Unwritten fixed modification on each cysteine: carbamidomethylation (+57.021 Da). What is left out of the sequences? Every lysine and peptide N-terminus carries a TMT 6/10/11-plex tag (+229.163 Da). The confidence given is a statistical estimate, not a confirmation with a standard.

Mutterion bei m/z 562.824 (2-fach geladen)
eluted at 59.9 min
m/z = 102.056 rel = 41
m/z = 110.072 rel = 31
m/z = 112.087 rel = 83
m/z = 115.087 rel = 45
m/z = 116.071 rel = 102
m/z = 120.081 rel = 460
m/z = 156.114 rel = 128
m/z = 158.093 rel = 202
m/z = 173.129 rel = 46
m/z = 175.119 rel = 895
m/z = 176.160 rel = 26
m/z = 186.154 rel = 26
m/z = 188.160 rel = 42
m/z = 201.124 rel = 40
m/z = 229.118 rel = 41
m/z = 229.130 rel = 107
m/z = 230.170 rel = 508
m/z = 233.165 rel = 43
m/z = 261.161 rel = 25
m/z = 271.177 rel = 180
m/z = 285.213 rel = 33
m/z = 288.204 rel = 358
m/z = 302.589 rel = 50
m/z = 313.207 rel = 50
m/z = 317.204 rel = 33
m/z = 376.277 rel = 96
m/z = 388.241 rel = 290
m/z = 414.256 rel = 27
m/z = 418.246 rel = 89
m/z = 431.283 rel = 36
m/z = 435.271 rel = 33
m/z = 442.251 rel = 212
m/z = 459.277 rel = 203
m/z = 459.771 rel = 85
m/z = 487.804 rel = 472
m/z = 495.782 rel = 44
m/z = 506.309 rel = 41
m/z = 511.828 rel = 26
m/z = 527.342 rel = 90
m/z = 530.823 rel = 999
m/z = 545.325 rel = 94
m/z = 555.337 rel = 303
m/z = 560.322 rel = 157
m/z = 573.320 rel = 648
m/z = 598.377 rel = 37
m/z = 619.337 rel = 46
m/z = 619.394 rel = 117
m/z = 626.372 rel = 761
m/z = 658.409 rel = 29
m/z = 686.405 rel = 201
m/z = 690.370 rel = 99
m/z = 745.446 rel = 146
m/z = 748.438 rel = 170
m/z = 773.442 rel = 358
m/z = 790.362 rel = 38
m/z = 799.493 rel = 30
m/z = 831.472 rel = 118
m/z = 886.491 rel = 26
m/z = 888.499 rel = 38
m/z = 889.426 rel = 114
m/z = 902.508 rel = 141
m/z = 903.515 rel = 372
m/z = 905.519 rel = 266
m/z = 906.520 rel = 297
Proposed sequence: M(+15.99)ELAFLR (prob. 99%)
Modified residues: oxidation on M1; Calculated monoisotopic mass: 1123.6263 Da; Matched intensity: 54%; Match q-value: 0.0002; Protein's organism: Mus musculus; Observed mass: 1123.633 Da; Stretches of unproven order: none
Peak assignments: imm. E 102.056; imm. R-NH3 112.087; imm. F 120.081; y1-NH3 158.093; y1 175.119; intact tag 230.170; y2-NH3 271.177; y2 288.204; y3-NH3 418.246; y3 435.271; b2-CH4SO 442.251; y4 506.309; precursor-CH4SO^2 530.823; b3-CH4SO 555.337; b3 619.337; y5 619.394; b4-CH4SO 626.372; b4 690.370; y6 748.438; b5-CH4SO 773.442

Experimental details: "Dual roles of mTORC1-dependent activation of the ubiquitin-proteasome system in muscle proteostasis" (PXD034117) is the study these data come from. Sample organism: Mus musculus. The sample: material: skeletal muscle. Digestion enzyme: trypsin. Measured on Q Exactive HF.